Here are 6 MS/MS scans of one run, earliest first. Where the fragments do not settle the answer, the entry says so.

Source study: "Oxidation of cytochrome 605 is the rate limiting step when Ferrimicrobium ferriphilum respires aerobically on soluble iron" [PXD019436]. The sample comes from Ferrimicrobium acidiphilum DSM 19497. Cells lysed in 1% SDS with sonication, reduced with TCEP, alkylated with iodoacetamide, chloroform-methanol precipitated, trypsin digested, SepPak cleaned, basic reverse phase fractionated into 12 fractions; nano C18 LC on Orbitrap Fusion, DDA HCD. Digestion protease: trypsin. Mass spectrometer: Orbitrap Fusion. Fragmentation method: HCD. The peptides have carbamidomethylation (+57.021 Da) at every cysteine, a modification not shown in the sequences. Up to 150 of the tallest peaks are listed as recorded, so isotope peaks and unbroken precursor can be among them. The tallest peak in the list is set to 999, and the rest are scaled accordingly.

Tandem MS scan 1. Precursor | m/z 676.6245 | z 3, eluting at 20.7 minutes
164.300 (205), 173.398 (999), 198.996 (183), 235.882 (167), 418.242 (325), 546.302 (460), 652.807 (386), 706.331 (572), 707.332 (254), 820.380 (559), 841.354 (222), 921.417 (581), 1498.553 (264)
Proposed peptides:
- VM[+15.9949]TCESPGTGATNCGAGVSR 85%
PTMs: oxidation on M2 | Molecular formula: C77H130N26O32S3 | Source protein: Periplasmic oligopeptide-binding protein (oppA, A0A0D8FXN5) | Protein positions: 440-459 | Organism: Ferrimicrobium acidiphilum | Observed mass: 2026.852 Da
What each peak is: y4 at 418.242, y6 at 546.302, y7 at 706.331, y8 at 820.380, y9 at 921.417, y14++ at 652.807, y7 M+1 at 707.332

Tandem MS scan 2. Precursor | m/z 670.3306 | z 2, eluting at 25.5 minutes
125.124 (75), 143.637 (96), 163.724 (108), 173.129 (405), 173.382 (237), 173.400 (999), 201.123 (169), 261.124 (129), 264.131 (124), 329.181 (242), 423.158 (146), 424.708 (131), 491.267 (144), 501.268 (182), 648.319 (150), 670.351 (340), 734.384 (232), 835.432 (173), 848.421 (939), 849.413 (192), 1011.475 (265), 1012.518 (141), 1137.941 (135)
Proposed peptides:
- TVQYPYSPAN[+0.9840]AK 70%
Observed mass: 1338.647 Da
What each peak is: y5 at 501.268, y8 at 848.421, y8++ at 424.708, y9 at 1011.475, b2 at 201.123, b3 at 329.181, a2 at 173.129, int YP at 261.124

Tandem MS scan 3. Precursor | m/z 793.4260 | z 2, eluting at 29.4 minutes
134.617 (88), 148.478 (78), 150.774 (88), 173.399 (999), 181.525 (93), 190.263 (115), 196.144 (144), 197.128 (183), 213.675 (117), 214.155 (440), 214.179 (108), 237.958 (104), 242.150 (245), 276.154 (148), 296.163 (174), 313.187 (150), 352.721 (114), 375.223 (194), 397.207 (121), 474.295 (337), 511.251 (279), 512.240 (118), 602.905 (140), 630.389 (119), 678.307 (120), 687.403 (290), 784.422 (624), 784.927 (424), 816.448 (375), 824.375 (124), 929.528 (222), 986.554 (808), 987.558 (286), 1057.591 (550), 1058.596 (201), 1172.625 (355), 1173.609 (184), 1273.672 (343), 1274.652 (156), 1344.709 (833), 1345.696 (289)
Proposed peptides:
- QIATN[+0.9840]AGLEGGVVVEK 99%
PTMs: deamidation on N5 | Molecular formula: C68H116N18O25 | Source protein: Chaperonin GroEL (groL2, A0A0D8FWT3) | Protein positions: 453-468 | Organism: Ferrimicrobium acidiphilum | Observed mass: 1584.837 Da
What each peak is: y2 at 276.154, y3 at 375.223, y4 at 474.295, y6 at 630.389, y7 at 687.403, y8 at 816.448, y9 at 929.528, y10 at 986.554, y11 at 1057.591, y12 at 1172.625, y13 at 1273.672, y14 at 1344.709, b2 at 242.150, b3 at 313.187, b3-NH3 at 296.163, b4-NH3 at 397.207, b5-H2O at 511.251, b5-NH3 at 512.240, a2 at 214.155, precursor-H2O++ at 784.422, precursor-H2O++ M+1 at 784.927, y10 M+1 at 987.558, y11 M+1 at 1058.596

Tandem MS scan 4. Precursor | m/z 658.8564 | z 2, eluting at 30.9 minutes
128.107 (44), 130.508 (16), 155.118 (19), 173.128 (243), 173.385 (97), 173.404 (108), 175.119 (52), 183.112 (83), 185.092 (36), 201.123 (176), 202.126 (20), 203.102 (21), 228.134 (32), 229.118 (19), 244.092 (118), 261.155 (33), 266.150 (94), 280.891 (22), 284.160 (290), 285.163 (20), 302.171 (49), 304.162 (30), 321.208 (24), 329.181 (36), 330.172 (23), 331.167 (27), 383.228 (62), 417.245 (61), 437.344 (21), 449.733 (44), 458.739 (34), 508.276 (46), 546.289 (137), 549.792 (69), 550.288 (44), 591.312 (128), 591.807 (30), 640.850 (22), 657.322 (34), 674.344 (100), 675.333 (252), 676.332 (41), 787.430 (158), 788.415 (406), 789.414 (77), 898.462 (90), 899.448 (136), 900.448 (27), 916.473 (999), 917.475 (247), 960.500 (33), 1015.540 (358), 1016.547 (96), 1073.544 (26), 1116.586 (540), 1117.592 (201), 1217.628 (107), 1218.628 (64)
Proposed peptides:
- VTTVQLQ[+0.9840]ELQ[+0.9840]R 95%
PTMs: deamidation on Q7 and deamidation on Q10 | Molecular formula: C56H97N15O21 | Source protein: 50S ribosomal protein L25 (rplY, A0A0D8FUX0) | Protein positions: 69-79 | Organism: Ferrimicrobium acidiphilum | Observed mass: 1315.698 Da
What each peak is: y1 at 175.119, y2 at 304.162, y3 at 417.245, y4 at 546.289, y5 at 675.333, y6 at 788.415, y7 at 916.473, y7++ at 458.739, y8 at 1015.540, y8++ at 508.276, y9 at 1116.586, y10 at 1217.628, b2 at 201.123, b3 at 302.171, y7-H2O at 898.462, y7-NH3 at 899.448, y7-H2O++ at 449.733, y9-H2O++ at 549.792, b2-H2O at 183.112, b3-H2O at 284.160, b4-H2O at 383.228, a2 at 173.128, int TT-H2O at 185.092, int TT at 203.102, int VQ at 228.134, int TVQ at 329.181, b2 M+1 at 202.126, b3-H2O M+1 at 285.163, y5 M+1 at 676.332, y6 M+1 at 789.414, y7-NH3 M+1 at 900.448, y7 M+1 at 917.475, y8 M+1 at 1016.547, y9 M+1 at 1117.592, y10 M+1 at 1218.628

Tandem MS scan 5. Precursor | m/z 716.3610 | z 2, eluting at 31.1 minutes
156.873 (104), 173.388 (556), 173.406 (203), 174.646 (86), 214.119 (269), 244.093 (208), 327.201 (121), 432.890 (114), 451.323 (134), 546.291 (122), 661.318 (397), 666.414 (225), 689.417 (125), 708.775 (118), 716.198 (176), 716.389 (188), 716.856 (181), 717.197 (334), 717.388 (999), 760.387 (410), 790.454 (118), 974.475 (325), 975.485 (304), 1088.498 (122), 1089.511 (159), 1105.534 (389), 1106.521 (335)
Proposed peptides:
- GGVIMDVVN[+0.9840]AEQAK 85%
PTMs: deamidation on N9 | Molecular formula: C60H102N16O22S | Source protein: Pyridoxal 5'-phosphate synthase subunit PdxS (pdxS, A0A0D8FYU8) | Protein positions: 21-34 | Organism: Ferrimicrobium acidiphilum | Observed mass: 1430.707 Da
What each peak is: y5 at 546.291, y6 at 661.318, y7 at 760.387, y9 at 974.475, y10 at 1105.534, b3 at 214.119, b4 at 327.201, y10-NH3 at 1088.498, y9 M+1 at 975.485, y10-NH3 M+1 at 1089.511

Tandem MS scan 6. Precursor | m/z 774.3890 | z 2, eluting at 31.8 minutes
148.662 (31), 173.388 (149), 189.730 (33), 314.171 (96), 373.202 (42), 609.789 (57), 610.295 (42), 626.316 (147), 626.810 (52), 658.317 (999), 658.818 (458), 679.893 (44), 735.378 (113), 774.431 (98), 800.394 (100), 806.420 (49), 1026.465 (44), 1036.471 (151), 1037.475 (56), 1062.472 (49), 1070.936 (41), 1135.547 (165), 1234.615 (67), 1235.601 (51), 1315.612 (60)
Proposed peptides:
- EAIVVN[+0.9840]DAPGFATSR 85%
PTMs: deamidation on N6 | Molecular formula: C67H106N18O24 | Source protein: 3-hydroxybutyryl-CoA dehydrogenase (fadB23, A0A0D8FX34) | Protein positions: 163-177 | Organism: Ferrimicrobium acidiphilum | Observed mass: 1546.763 Da
What each peak is: y7 at 735.378, y8 at 806.420, y10 at 1036.471, y11 at 1135.547, y12 at 1234.615, b3 at 314.171, y10 M+1 at 1037.475